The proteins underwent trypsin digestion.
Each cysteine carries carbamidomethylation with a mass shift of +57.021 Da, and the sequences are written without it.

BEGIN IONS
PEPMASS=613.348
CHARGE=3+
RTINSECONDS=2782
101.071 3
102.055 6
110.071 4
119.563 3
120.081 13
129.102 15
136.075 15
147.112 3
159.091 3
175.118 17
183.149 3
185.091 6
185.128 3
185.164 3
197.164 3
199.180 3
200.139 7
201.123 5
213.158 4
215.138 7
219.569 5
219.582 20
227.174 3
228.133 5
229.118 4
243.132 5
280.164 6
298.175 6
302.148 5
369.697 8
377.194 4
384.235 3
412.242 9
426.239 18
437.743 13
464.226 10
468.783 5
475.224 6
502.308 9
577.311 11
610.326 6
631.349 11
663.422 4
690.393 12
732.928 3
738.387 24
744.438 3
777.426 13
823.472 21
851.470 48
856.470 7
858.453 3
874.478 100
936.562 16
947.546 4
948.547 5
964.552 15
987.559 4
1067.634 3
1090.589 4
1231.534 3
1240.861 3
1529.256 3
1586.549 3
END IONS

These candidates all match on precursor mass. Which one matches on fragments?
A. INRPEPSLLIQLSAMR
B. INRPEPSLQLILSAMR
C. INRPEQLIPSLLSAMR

Which one? C, INRPEQLIPSLLSAMR.

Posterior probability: 0.99
Explained peaks:
| m/z | ion |
|---|---|
| 101.071 | imm(Q) |
| 102.055 | imm(E) |
| 175.118 | y1 |
| 185.091 | PS internal |
| 199.180 | LI-CO internal |
| 200.139 | a2 |
| 201.123 | SL internal |
| 227.174 | LI internal |
| 228.133 | b2 |
| 280.164 | IPS-H2O internal |
| 298.175 | IPS internal |
| 369.697 | b6(2+) |
| 377.194 | y3 |
| 384.235 | b3 |
| 426.239 | b7(2+) |
| 437.743 | y8(2+) |
| 464.226 | y4 |
| 577.311 | y5 |
| 610.326 | b5 |
| 690.393 | y6 |
| 738.387 | b6 |
| 777.426 | y7 |
| 823.472 | a7 |
| 851.470 | b7 |
| 856.470 | y8-H2O |
| 874.478 | y8 |
| 936.562 | a8 |
| 964.552 | b8 |
| 987.559 | y9 |